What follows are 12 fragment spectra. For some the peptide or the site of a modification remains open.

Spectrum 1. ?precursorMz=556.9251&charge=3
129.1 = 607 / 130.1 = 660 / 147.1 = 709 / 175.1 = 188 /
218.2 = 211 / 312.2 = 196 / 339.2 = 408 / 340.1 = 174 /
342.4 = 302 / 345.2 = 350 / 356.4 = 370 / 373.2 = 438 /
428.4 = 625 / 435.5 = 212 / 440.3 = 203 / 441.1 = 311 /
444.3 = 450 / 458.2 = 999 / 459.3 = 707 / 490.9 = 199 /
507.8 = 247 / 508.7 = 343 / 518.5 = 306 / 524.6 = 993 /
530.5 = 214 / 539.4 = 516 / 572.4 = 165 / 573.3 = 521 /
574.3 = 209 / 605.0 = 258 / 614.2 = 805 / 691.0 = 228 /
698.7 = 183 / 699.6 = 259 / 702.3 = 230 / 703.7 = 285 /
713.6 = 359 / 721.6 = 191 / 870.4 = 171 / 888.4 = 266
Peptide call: RSEAEEGEVRT[+79.9663]PTK 95%
Neutral mass: 1667.753 Da
Identified fragments:
129.1: a1 or y1-H2O
147.1: y1
345.2: y3
373.2: b3
444.3: b4
524.6: prec-H3PO4+++
572.4: b10++
573.3: b5
574.3: b5 isotope
702.3: b6
713.6: y12++
870.4: b8-H2O
888.4: b8

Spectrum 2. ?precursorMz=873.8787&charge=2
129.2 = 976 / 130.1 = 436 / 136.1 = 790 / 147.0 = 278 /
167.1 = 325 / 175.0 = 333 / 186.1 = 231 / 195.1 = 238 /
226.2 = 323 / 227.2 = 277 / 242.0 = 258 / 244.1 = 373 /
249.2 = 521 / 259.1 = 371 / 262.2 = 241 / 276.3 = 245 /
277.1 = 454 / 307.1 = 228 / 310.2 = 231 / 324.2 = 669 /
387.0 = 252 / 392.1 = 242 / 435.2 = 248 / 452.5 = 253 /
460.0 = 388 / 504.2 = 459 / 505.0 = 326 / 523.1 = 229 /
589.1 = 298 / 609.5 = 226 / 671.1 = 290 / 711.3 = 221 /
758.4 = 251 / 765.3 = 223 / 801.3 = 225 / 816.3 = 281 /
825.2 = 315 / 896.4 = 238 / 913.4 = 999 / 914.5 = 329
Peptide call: unassigned
Neutral mass: 1745.743 Da

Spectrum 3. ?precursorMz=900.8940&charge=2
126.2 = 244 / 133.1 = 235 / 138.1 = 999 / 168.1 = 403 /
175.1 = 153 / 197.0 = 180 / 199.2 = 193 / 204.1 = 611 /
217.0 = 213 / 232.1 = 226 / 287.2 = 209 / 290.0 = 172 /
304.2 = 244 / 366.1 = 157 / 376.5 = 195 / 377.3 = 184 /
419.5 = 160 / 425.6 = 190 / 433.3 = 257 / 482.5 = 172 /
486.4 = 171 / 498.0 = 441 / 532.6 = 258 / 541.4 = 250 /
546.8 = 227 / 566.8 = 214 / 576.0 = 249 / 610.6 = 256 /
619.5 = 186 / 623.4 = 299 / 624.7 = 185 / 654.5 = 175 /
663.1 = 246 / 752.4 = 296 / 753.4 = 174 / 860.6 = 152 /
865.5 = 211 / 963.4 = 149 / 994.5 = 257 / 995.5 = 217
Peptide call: FRIS[+79.9663]HELESSSSEVN 99%
Neutral mass: 1799.773 Da
Identified fragments:
133.1: y1
232.1: y2
287.2: b2-NH3
304.2: b2
433.3: b7-H3PO4++
482.5: b7++
486.4: b4-H3PO4
498.0: b8-H3PO4++
541.4: b9-H3PO4++
623.4: b5-H3PO4
752.4: b6-H3PO4
753.4: b6-H3PO4 isotope
865.5: b7-H3PO4
963.4: b7
994.5: b8-H3PO4

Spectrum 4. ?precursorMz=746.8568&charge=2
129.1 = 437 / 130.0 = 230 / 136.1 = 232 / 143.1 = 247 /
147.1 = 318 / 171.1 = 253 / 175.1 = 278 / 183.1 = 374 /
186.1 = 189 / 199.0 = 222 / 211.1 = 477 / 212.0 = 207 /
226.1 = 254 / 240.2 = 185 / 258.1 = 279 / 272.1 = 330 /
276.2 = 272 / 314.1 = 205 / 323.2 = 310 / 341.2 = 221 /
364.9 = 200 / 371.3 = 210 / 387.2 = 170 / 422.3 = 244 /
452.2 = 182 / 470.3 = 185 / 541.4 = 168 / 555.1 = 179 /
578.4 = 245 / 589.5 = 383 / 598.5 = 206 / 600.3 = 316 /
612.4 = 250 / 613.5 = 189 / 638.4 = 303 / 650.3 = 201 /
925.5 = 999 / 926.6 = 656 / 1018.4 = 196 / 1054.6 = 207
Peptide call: AVS[+79.9663]TEPTDAAVVPR 60%; or AVST[+79.9663]EPTDAAVVPR 40%
These differ only in where the modification sits.
Neutral mass: 1491.699 Da
Identified fragments, assuming the first:
143.1: a2
171.1: b2
175.1: y1
240.2: b3-H3PO4
272.1: y2
341.2: b4-H3PO4
371.3: y3
470.3: y4
541.4: y5
578.4: y11++
612.4: y6
925.5: y9
926.6: y9 isotope
1054.6: y10

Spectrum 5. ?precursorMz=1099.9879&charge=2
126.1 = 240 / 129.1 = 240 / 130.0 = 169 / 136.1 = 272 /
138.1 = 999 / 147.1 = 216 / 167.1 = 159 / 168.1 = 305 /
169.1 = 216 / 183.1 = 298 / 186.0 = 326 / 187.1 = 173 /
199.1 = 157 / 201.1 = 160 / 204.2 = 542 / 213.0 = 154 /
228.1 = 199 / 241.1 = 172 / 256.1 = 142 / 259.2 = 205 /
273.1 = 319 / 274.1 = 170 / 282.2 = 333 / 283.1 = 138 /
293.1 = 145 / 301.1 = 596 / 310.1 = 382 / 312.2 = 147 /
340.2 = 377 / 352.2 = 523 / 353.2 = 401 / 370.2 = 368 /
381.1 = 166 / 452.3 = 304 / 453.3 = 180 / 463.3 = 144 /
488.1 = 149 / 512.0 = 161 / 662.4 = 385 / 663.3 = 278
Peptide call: unassigned
Neutral mass: 2197.961 Da

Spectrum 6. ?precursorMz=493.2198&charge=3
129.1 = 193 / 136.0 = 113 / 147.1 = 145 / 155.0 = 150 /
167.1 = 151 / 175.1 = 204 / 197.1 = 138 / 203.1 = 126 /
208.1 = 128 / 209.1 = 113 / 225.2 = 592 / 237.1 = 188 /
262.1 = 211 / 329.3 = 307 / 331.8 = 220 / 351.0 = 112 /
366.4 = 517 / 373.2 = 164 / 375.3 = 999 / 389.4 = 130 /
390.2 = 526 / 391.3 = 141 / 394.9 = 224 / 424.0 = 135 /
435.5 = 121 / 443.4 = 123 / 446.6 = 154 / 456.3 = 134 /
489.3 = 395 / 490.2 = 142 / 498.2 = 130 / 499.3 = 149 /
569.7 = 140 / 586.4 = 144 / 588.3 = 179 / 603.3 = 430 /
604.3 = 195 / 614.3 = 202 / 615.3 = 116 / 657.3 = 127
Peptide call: SHTGDLS[+79.9663]PNVQSR 98%
Neutral mass: 1476.638 Da
Identified fragments:
175.1: y1
197.1: a2
225.2: b2
262.1: y2
351.0: y6++
373.2: y3-NH3
389.4: b8-H3PO4++
390.2: y3
391.3: y3 isotope
489.3: y4
490.2: y4 isotope
498.2: b5
499.3: y9-H3PO4++
603.3: y5
604.3: y5 isotope

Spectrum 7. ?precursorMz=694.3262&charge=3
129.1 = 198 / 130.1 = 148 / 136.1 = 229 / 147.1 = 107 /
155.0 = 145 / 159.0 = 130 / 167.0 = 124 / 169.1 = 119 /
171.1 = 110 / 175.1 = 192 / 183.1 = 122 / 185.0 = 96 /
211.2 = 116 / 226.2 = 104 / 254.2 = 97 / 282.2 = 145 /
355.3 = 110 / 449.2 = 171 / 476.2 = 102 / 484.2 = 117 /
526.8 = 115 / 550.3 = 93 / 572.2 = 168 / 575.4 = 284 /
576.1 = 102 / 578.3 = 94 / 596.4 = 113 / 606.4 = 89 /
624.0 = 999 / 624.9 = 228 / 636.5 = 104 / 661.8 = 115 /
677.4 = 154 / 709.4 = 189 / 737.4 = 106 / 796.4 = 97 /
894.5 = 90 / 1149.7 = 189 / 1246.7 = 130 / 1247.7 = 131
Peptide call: TPTDS[+79.9663]PGVPPSANAHHLFR 45%; or T[+79.9663]PTDSPGVPPSANAHHLFR 35%; or TPT[+79.9663]DSPGVPPSANAHHLFR 10%
These differ only in where the modification sits.
Neutral mass: 2079.957 Da
Identified fragments, assuming the first:
171.1: a2
175.1: y1
282.2: b3-H2O
355.3: y5++
484.2: b5-H3PO4
526.8: y9++
572.2: y4
575.4: y10++
624.0: y11++
636.5: b18+++
661.8: prec-H3PO4+++
709.4: y5
737.4: b8-H3PO4
894.5: y7
1149.7: y10
1246.7: y11

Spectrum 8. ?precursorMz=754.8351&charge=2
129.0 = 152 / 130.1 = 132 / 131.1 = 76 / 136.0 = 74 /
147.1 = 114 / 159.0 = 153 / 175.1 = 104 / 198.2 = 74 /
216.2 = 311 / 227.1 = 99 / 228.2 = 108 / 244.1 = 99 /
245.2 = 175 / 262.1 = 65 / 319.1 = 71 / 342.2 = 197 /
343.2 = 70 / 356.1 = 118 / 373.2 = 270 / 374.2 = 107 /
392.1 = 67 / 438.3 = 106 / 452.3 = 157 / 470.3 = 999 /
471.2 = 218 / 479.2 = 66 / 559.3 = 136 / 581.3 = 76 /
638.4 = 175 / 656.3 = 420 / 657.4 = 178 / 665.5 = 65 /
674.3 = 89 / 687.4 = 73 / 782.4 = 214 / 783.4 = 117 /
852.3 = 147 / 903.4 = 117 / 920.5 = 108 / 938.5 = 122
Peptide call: GTSQVSS[+79.9663]PSQPPEK 60%; or GTSQVS[+79.9663]SPSQPPEK 35%
These differ only in where the modification sits.
Neutral mass: 1507.656 Da
Identified fragments, assuming the first:
129.0: y1-H2O
147.1: y1
159.0: b2
356.1: b4-H2O
373.2: y3
374.2: b4
392.1: y7++
452.3: y4-H2O
470.3: y4
471.2: y4 isotope
559.3: y10-H2O++
581.3: y5-NH3
782.4: y7
783.4: y7 isotope
938.5: y9-H3PO4

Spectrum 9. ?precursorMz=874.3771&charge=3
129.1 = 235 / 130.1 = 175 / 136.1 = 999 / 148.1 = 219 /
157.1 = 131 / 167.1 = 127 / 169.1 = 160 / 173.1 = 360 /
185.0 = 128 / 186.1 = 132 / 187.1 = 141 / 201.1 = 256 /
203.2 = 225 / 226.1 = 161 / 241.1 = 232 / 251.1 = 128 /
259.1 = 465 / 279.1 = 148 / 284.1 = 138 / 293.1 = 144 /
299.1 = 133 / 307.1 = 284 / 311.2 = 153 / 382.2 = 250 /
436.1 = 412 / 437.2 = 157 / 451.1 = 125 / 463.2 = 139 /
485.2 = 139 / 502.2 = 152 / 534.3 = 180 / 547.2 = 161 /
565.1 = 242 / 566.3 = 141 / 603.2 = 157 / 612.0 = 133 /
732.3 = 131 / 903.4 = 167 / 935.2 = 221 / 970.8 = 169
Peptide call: not identified
Neutral mass: 2620.109 Da

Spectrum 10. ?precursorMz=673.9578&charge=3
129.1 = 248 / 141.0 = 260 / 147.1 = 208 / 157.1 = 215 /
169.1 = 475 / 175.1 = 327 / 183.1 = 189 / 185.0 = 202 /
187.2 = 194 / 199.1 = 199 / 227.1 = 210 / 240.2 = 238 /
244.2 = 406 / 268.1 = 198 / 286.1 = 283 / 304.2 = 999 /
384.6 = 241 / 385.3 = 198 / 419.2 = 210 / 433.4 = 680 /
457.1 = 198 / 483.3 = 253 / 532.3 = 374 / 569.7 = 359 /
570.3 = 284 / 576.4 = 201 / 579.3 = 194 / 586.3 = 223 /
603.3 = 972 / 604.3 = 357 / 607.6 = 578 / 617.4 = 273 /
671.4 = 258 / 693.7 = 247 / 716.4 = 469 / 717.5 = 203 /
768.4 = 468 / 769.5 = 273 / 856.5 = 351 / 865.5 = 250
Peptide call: unidentified
Neutral mass: 2018.852 Da

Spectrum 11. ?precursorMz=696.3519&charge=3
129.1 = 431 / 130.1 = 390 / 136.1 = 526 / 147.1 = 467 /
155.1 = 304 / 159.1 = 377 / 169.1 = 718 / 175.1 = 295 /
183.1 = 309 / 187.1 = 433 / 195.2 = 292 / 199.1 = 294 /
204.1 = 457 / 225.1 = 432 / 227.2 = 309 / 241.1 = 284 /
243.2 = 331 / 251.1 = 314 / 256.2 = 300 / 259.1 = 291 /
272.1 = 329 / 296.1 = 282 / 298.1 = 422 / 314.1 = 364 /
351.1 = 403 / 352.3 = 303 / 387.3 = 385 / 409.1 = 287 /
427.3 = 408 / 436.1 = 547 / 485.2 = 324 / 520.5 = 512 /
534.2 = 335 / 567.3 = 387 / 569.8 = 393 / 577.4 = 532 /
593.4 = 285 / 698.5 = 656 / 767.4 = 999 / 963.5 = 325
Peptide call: no reliable match
Neutral mass: 2086.034 Da

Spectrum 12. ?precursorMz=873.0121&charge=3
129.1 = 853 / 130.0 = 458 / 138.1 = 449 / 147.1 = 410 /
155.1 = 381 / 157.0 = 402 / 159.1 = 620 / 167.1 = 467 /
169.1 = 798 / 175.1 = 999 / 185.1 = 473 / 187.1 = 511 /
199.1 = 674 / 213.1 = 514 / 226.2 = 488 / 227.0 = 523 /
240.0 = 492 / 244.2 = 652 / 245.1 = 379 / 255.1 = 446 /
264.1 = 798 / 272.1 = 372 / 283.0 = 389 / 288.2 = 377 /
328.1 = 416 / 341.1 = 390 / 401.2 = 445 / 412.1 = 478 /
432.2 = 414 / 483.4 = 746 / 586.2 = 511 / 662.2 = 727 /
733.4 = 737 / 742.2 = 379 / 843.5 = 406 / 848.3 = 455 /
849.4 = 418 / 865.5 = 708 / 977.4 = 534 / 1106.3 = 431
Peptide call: no peptide assigned
Neutral mass: 2616.014 Da

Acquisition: Sample organism: Mus musculus. The spectra were recorded on Orbitrap Fusion Lumos. Low-resolution MS/MS; allow 0.5 m/z on fragment masses.